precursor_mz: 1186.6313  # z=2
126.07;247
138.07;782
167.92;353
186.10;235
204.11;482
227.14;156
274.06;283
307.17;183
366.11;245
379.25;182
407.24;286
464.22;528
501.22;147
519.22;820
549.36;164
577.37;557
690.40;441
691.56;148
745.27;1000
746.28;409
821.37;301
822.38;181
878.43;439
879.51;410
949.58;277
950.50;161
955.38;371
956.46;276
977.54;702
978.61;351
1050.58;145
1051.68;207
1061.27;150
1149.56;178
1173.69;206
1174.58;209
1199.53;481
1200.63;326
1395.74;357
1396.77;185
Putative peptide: AVVHGILMGVPVPFPIPEPDGCK
Confidence in the match: 99%
PTMs: none | Calculated monoisotopic mass: 2371.2432 Da | Share of listed intensity explained: 69% | Backbone bonds with an ion: 12 of 22 | Source protein: NPC intracellular cholesterol transporter 2 (NPC2, P61916) | Species: Homo sapiens
Fragment assignments: 307.17 -> y3+, 519.22 -> y5+, 745.27 -> y7+, 955.38 -> y9+, 1199.53 -> y11+, 1395.74 -> y13+, 407.24 -> b4+, 464.22 -> b5+, 577.37 -> b6+, 690.40 -> b7+, 821.37 -> b8+, 878.43 -> b9+, 977.54 -> b10+, 1173.69 -> b12+, 501.22 -> y5-H2O+, 379.25 -> a4+, 549.36 -> a6+, 949.58 -> a10+, 691.56 -> b7+ iso1, 746.28 -> y7+ iso1, 822.38 -> b8+ iso1, 956.46 -> y9+ iso1, 978.61 -> b10+ iso1, 1200.63 -> y11+ iso1, 1396.77 -> y13+ iso1

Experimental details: The sample was sourced from Homo sapiens. Recorded for this sample: material: cerebrospinal fluid; clinical group: non-pregnant. Cleaved with trypsin. Acquisition details: instrument Orbitrap Fusion Lumos, fragmentation HCD. Fragment m/z values are accurate only to about 0.5.